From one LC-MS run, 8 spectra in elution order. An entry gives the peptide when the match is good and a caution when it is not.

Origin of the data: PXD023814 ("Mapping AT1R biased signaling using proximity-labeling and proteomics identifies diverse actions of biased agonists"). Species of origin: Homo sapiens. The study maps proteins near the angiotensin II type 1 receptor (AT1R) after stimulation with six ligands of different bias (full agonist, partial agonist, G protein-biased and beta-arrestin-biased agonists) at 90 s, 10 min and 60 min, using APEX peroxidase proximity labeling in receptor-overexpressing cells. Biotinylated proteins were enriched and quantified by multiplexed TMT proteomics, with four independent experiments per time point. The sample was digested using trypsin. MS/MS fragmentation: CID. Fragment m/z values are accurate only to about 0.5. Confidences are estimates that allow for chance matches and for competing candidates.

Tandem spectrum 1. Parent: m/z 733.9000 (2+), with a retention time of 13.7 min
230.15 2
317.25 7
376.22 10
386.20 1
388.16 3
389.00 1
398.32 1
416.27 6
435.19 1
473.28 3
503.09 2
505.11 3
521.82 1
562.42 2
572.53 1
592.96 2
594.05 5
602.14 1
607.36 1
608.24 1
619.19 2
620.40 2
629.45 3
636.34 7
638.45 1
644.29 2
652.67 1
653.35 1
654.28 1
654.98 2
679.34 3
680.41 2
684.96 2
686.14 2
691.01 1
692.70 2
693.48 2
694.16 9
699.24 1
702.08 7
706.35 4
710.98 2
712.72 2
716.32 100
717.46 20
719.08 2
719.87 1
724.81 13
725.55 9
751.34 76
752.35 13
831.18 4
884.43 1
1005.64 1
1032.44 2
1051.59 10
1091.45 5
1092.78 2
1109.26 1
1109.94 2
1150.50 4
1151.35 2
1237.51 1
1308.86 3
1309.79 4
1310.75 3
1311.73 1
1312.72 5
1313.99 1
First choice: (tmt)-SVGYDPNEK(tmt)
Conf.: confident, 99%
Annotation: 376.22 [y(1) +K(tmt)] | 716.32 [y(4) +PNE] | 1051.59 [y(7) +GYD] | 1150.50 [y(8) +V] | 317.25 [b(1) +(tmt)-S] | 416.27 [b(2) +V] | 473.28 [b(3) +G] | 636.34 [b(4) +Y] | 751.34 [b(5) +D] | 1091.45 [b(8) +PNE] | 388.16 [a(2)] | 724.81 [parent-H2O++] | 725.55 [parent-NH3++] | 717.46 [y(4) iso1] | 752.35 [b(5) iso1] | 1151.35 [y(8) iso1]

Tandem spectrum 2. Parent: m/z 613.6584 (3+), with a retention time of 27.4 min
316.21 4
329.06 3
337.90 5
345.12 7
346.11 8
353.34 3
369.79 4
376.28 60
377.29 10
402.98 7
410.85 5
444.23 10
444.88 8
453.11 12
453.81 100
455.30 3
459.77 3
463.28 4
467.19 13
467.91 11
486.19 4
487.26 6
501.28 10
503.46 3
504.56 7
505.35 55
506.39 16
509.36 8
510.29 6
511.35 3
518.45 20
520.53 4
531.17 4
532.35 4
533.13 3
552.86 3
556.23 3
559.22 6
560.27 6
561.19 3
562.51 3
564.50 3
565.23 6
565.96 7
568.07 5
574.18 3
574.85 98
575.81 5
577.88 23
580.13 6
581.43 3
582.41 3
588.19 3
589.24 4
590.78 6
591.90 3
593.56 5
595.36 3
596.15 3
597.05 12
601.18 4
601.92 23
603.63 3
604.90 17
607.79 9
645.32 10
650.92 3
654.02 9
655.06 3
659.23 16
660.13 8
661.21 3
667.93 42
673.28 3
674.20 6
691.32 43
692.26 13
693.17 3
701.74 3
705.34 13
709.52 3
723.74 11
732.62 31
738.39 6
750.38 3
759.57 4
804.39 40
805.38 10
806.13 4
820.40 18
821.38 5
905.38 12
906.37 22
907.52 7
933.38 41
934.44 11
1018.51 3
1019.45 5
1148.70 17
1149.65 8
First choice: (tmt)-STDTAVTNEWEK(tmt)
Conf.: confident, 99%
Annotation: 376.28 [y(1) +K(tmt)] | 505.35 [y(2) +E] | 691.32 [y(3) +W] | 820.40 [y(4) +E] | 934.44 [y(5) +N] | 467.91 [y(5)++] | 518.45 [y(6)++ +T] | 654.02 [y(9)++ +TAV] | 705.34 [b(5)] | 804.39 [b(6) +V] | 905.38 [b(7) +T] | 453.11 [b(7)++] | 1019.45 [b(8) +N] | 574.85 [b(9)++ +E] | 667.93 [b(10)++ +W] | 732.62 [b(11)++ +E] | 487.26 [y(2)-H2O] | 509.36 [y(6)-H2O++] | 444.23 [b(7)-H2O++] | 501.28 [b(8)-H2O++] | 645.32 [y(9)-NH3++ or y(9)-H2O++] | 607.79 [parent-H2O+++] | 377.29 [y(1) iso1] | 506.39 [y(2) iso1] | 692.26 [y(3) iso1] | 805.38 [b(6) iso1] | 821.38 [y(4) iso1]

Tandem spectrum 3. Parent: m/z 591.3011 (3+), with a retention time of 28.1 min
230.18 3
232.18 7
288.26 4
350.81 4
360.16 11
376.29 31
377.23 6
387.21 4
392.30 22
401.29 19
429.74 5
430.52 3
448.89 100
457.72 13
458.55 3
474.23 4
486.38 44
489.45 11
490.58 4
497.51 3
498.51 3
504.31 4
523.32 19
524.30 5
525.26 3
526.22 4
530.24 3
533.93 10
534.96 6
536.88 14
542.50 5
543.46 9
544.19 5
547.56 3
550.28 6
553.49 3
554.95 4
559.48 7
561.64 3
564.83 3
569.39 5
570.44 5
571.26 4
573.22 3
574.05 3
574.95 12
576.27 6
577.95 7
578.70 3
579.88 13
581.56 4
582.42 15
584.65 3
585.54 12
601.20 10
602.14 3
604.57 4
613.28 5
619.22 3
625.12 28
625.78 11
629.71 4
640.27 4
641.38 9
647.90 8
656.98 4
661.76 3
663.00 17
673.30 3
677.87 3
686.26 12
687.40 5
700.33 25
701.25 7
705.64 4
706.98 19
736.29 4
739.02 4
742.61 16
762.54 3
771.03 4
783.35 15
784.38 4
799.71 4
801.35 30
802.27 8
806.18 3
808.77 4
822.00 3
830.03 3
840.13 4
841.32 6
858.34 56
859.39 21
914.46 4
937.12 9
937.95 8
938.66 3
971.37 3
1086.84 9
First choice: (tmt)-QGN(deam)AVTLGDYYQGR
Conf.: likely, 75%
Competing matches: (tmt)-Q(deam)GNAVTLGDYYQGR (unlikely, 20%)
Annotation for the leading candidate: 232.18 [y(2) +GR] | 360.16 [y(3) +Q] | 523.32 [y(4) +Y] | 686.26 [y(5) +Y] | 858.34 [y(7) +GD] | 429.74 [y(7)++] | 536.88 [y(9)++ +TL] | 530.24 [b(3) +(tmt)-QGN(deam)] | 601.20 [b(4) +A] | 700.33 [b(5) +V] | 914.46 [b(7) +TL] | 457.72 [b(7)++] | 625.78 [b(10)++ +GDY] | 706.98 [b(11)++ +Y] | 448.89 [b(7)-H2O++] | 387.21 [a(2)] | 401.29 [y(6)++ or b(6)++] | 486.38 [y(8)++ or b(8)++] | 783.35 [b(6)-H2O or y(6)-H2O] | 801.35 [y(6) or b(6)] | 585.54 [parent-H2O+++] | 524.30 [y(4) iso1] | 602.14 [b(4) iso1] | 687.40 [y(5) iso1] | 701.25 [b(5) iso1] | 859.39 [y(7) iso1]

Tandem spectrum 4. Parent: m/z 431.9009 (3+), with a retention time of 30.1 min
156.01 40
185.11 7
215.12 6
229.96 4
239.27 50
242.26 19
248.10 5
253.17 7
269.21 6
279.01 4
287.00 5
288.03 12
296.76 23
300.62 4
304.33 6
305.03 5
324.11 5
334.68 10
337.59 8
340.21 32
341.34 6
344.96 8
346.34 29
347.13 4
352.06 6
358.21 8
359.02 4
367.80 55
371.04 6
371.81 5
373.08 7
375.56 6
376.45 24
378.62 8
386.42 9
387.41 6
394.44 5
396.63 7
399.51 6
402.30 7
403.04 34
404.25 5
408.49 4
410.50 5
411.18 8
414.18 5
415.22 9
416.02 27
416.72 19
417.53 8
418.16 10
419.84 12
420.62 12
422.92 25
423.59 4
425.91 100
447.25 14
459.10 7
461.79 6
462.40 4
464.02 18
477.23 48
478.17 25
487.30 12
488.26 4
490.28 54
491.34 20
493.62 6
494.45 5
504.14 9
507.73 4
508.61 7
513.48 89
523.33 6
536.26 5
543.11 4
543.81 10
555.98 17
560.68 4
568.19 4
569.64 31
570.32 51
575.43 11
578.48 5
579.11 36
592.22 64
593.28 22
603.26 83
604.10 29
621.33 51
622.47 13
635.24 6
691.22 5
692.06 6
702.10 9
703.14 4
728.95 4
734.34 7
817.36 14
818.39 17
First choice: (tmt)-MEIVDHALH
Conf.: confident, 99%
Annotation: 156.01 [y(1) +H] | 269.21 [y(2) +L] | 340.21 [y(3) +A] | 477.23 [y(4) +H] | 239.27 [y(4)++] | 592.22 [y(5) +D] | 296.76 [y(5)++] | 691.22 [y(6) +V] | 346.34 [y(6)++] | 403.04 [y(7)++ +I] | 490.28 [b(2) +(tmt)-ME] | 603.26 [b(3) +I] | 817.36 [b(5) +VD] | 513.48 [b(7)++ +HA] | 569.64 [b(8)++ +L] | 425.91 [parent-H2O+++] | 491.34 [b(2) iso1] | 593.28 [y(5) iso1] | 604.10 [b(3) iso1]

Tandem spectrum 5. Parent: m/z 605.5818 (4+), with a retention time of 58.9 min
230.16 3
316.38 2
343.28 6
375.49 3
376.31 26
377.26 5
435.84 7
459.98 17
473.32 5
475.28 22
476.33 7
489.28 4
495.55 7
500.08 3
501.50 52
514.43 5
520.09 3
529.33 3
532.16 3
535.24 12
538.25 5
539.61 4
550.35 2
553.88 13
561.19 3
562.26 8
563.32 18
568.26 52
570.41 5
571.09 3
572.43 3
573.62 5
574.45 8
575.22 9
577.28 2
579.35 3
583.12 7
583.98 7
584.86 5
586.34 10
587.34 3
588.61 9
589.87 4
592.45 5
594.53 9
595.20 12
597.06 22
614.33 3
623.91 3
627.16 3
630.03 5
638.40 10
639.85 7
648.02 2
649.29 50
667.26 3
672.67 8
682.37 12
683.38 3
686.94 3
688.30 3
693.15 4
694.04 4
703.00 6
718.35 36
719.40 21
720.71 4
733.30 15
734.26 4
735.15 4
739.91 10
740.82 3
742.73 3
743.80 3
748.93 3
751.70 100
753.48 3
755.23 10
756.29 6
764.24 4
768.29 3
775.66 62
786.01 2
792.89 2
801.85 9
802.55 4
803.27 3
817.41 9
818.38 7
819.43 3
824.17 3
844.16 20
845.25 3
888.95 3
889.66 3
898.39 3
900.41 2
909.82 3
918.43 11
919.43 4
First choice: (tmt)-LPYDVTPEQALAHEEVK(tmt) with a sodium ion in place of a proton (+21.982 Da) (unlocalised)
Conf.: probable, 90%
Annotation: 376.31 [y(1) +K(tmt)] | 475.28 [y(2) +V] | 733.30 [y(4) +EE] | 563.32 [y(8)++] | 751.70 [y(11)++ +PE(na)Q] | 501.50 [y(11)+++] | 801.85 [y(12)++ +T] | 535.24 [y(12)+++] | 568.26 [y(13)+++ +V] | 343.28 [b(1) +(tmt)-L] | 718.35 [b(4) +PYD] | 817.41 [b(5) +V] | 918.43 [b(6) +T] | 739.91 [b(11)++] | 775.66 [b(12)++ +A] | 844.16 [b(13)++ +H] | 586.34 [y(3)-H2O] | 377.26 [y(1) iso1] | 476.33 [y(2) iso1] | 719.40 [b(4) iso1] | 734.26 [y(4) iso1] | 919.43 [b(6) iso1]

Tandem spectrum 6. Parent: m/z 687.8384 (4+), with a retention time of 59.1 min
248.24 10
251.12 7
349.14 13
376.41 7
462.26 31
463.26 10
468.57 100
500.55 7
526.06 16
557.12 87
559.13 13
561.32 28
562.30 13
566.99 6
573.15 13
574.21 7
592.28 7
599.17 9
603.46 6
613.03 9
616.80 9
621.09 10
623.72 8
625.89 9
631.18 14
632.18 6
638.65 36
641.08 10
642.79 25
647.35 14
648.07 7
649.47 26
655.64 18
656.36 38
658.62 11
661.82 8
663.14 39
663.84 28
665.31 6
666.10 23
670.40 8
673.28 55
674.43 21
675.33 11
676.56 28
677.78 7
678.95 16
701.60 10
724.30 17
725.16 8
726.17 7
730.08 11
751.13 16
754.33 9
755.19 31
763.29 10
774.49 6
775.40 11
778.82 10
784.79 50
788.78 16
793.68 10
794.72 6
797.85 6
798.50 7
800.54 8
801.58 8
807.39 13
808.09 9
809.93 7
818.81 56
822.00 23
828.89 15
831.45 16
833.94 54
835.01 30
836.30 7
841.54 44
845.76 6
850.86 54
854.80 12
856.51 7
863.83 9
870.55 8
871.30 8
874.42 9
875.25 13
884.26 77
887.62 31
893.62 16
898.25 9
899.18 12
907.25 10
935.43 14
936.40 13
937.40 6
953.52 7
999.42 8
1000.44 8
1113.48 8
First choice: (tmt)-TDLNPDNLQGGDDLDPN(deam)YVLSSR
Conf.: possible, 45%
Competing matches: (tmt)-TDLNPDN(deam)LQGGDDLDPNYVLSSR (unlikely, 25%); (tmt)-TDLN(deam)PDNLQGGDDLDPNYVLSSR (unlikely, 10%)
Annotation for the leading candidate: 349.14 [y(3) +SSR] | 462.26 [y(4) +L] | 561.32 [y(5) +V] | 724.30 [y(6) +Y] | 755.19 [y(14)++] | 818.81 [y(15)++ +Q] | 559.13 [b(3) +(tmt)-TDL] | 673.28 [b(4) +N] | 999.42 [b(7) +PDN] | 907.25 [b(15)++] | 656.36 [b(4)-NH3] | 463.26 [y(4) iso1] | 562.30 [y(5) iso1] | 674.43 [b(4) iso1] | 725.16 [y(6) iso1]

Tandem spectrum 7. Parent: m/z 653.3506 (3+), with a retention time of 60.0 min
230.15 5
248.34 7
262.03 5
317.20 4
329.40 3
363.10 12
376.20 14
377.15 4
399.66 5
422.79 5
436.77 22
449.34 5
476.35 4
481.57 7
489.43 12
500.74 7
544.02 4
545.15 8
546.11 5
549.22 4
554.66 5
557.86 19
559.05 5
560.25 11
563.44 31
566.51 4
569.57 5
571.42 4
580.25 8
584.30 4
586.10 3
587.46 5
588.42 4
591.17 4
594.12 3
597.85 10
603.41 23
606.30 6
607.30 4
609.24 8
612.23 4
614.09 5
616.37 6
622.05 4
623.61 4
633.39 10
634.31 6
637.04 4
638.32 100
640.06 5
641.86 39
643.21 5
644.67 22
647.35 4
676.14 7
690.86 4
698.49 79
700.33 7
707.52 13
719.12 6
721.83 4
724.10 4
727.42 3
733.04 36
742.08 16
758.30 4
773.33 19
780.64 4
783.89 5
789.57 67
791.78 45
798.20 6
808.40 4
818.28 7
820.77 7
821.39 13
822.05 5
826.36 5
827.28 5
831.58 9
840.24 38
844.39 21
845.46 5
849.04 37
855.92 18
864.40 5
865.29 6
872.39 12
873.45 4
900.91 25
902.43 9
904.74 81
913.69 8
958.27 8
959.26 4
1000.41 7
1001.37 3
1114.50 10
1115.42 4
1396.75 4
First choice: (tmt)-VELSDVQNPAISITEN
Conf.: probable, 90%
Annotation: 262.03 [y(2) +EN] | 363.10 [y(3) +T] | 563.44 [y(5) +SI] | 844.39 [y(8) +PAI] | 571.42 [b(3) +(tmt)-VEL] | 773.33 [b(5) +SD] | 872.39 [b(6) +V] | 436.77 [b(6)++] | 1000.41 [b(7) +Q] | 1114.50 [b(8) +N] | 557.86 [b(8)++] | 641.86 [b(10)++ +PA] | 698.49 [b(11)++ +I] | 742.08 [b(12)++ +S] | 849.04 [b(14)++ +IT] | 545.15 [y(5)-H2O] | 733.04 [b(12)-H2O++] | 789.57 [b(13)-H2O++] | 840.24 [b(14)-H2O++] | 904.74 [b(15)-H2O++] | 845.46 [y(8) iso1] | 873.45 [b(6) iso1] | 1001.37 [b(7) iso1] | 1115.42 [b(8) iso1]

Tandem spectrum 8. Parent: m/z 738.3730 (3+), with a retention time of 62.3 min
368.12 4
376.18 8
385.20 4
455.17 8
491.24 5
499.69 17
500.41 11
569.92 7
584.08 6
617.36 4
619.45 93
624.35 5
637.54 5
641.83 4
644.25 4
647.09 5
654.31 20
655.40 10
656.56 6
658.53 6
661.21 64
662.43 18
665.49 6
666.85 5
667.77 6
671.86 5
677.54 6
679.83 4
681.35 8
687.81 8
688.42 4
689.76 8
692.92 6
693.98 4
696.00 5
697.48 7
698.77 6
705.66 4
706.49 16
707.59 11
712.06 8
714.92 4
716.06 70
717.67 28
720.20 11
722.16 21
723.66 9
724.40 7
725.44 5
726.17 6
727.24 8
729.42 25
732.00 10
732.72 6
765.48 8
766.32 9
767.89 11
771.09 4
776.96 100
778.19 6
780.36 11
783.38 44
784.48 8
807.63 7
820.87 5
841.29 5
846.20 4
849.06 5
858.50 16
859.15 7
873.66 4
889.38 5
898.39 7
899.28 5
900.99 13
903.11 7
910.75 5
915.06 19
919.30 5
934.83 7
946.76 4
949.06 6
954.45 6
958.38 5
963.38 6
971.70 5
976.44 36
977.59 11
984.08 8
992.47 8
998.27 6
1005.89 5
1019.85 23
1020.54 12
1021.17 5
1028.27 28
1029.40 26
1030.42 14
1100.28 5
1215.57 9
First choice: (tmt)-STQDLSDVSMDEVGIPLR + a sodium ion in place of a proton (+21.982 Da) (site open)
Conf.: probable, 90%
Annotation: 385.20 [y(3) +PLR] | 654.31 [y(6) +VGI] | 783.38 [y(7) +E] | 619.45 [y(11)++] | 720.20 [y(13)++ +SD] | 776.96 [y(14)++ +L] | 661.21 [b(4)] | 976.44 [b(7) +LSD] | 716.06 [b(11)++] | 780.36 [b(12)++ +E] | 858.50 [b(14)++ +VG] | 915.06 [b(15)++ +I] | 1019.85 [b(17)++ +PL] | 766.32 [y(7)-NH3] | 767.89 [y(14)-H2O++] | 655.40 [y(6) iso1] | 784.48 [y(7) iso1] | 977.59 [b(7) iso1]